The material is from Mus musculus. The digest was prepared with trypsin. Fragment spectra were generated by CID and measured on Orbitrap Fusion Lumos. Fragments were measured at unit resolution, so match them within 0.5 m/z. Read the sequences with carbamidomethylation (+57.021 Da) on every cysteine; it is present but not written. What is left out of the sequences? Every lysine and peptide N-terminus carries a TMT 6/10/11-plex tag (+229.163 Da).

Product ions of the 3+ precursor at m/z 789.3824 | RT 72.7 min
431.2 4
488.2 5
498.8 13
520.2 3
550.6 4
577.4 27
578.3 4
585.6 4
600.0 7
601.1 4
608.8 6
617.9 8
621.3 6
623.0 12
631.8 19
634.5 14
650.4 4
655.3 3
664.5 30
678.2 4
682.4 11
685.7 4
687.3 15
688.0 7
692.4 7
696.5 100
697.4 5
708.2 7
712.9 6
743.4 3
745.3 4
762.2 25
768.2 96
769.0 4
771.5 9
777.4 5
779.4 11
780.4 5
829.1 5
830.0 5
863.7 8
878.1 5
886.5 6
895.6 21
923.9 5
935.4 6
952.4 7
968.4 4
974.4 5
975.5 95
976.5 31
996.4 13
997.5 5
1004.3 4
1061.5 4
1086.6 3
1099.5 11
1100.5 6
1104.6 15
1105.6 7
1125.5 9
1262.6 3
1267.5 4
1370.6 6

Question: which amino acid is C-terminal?
Lysine, written K.

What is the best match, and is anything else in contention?
DSM[+15.9949]EVQW[+3.9949]HEPVSDGGSK (prob. 90%)

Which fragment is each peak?
577.4 y4, 578.3 y4 13C, 621.3 y10^2, 623.0 b8-H2O^2, 631.8 b8^2, 687.3 b9-H2O^2, 692.4 y5, 696.5 b9^2, 708.2 b4, 771.5 y12-H2O^2, 779.4 y6 or a5, 830.0 y13^2, 895.6 b13^2, 923.9 b14^2, 935.4 b6, 952.4 b15^2, 975.5 y8, 976.5 y8 13C, 996.4 b16^2, 1086.6 y9-H2O, 1104.6 y9, 1105.6 y9 13C, 1125.5 b7, 1262.6 b8

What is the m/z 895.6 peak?
m/z 895.6 is labelled b13^2, which refers to the first 13 residues (DSMEVQWHEPVSD), charge 2+.